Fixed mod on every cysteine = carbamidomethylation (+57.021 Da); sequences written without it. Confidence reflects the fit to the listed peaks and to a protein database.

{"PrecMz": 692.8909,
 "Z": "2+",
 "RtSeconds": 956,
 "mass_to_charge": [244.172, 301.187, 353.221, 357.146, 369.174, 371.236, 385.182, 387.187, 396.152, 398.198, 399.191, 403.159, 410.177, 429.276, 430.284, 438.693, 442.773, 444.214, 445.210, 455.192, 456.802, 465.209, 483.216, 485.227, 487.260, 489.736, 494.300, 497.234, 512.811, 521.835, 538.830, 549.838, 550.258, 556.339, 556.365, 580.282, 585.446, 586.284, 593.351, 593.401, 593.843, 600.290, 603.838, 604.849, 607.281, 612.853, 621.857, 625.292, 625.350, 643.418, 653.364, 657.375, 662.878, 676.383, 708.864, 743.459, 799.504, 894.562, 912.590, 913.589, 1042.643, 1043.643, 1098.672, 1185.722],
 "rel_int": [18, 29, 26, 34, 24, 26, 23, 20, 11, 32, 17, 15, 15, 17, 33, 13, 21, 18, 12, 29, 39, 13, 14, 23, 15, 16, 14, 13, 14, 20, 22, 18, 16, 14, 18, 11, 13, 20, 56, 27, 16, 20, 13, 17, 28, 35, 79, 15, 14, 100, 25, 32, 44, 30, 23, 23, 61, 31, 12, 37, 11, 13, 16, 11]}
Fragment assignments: 301.187: y3+, 429.276: y4+, 643.418: y6+, 799.504: y8+, 912.590: y9+, 456.802: y9++, 1098.672: y11+, 549.838: y11++, 593.351: y12++, 621.857: y13++, 657.375: y14++, 586.284: b7+, 894.562: y9-H2O+, 512.811: y10-NH3++, 612.853: y13-H2O++, 455.192: b6-H2O+, 625.292: b8-H2O+, 387.187: internal SGEL
Candidates, best first:
1) AAGSGELGVTIKGPK - very high
Mods: none | Chemical formula: C60H105N17O20 | Monoisotopic mass: 1383.7722 Da | Explained intensity: 41% | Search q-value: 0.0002

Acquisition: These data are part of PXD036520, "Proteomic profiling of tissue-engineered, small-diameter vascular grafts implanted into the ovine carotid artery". The biological source of the sample is Ovis aries. Proteomic profiling of biodegradable small-diameter tissue-engineered vascular grafts explanted from the sheep carotid artery after long-term implantation, to find molecular signatures of graft remodelling or failure. Grafts are compared with intact contralateral carotid arteries from the same animals. The peptides come from proteins digested with trypsin. Instrument of acquisition: timsTOF Pro.